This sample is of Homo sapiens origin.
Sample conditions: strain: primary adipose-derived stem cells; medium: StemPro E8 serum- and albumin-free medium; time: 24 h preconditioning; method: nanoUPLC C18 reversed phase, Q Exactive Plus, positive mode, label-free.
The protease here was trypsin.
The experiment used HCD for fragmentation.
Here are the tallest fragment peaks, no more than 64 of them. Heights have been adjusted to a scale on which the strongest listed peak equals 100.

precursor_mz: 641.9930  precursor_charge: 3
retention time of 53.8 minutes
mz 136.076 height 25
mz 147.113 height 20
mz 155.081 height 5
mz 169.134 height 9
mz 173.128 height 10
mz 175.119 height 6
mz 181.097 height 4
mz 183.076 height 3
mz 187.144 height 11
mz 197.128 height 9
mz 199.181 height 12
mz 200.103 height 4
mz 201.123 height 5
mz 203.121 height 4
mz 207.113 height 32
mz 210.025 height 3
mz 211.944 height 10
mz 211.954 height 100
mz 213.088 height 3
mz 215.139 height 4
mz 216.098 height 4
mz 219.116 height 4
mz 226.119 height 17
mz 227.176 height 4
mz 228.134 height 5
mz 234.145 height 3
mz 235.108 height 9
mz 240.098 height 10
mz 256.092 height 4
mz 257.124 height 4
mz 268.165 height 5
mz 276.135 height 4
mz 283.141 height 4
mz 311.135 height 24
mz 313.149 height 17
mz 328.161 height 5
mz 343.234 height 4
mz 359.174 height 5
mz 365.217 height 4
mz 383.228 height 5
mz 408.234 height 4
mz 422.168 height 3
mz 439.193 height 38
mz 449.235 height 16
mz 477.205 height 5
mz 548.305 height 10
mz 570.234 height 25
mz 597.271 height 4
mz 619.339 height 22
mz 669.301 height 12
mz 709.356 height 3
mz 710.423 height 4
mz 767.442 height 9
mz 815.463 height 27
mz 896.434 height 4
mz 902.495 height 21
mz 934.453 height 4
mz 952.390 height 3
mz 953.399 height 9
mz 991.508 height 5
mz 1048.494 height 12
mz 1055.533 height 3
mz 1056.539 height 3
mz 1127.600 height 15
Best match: [-17.0265]-QAQQMVQPQSPVAVSQSK
How sure: firm
Lower-ranked matches: none close
PTMs: cyclisation to pyroglutamate on the N-terminus | Molecular formula: C81H134N24O28S | Mass error: +2.7 ppm | Matched intensity: 42% | Bonds covered: 13 of 17 | Order not shown by the fragments: Q1-A2, P8-Q9, P11-V12, S15-Q16
Peak identities: {"y1": 147.113, "y2": 234.145, "y4": 449.235, "y5": 548.305, "y6": 619.339, "y8": 815.463, "y8++": 408.234, "y9": 902.495, "y11": 1127.600, "b2": 183.076, "b3": 311.135, "b4": 439.193, "b5": 570.234, "b6": 669.301, "b4-NH3": 422.168, "a2": 155.081, "a3": 283.141, "int. PVA": 268.165, "int. PQS": 313.149, "int. AQQ": 328.161, "int. QMV": 359.174}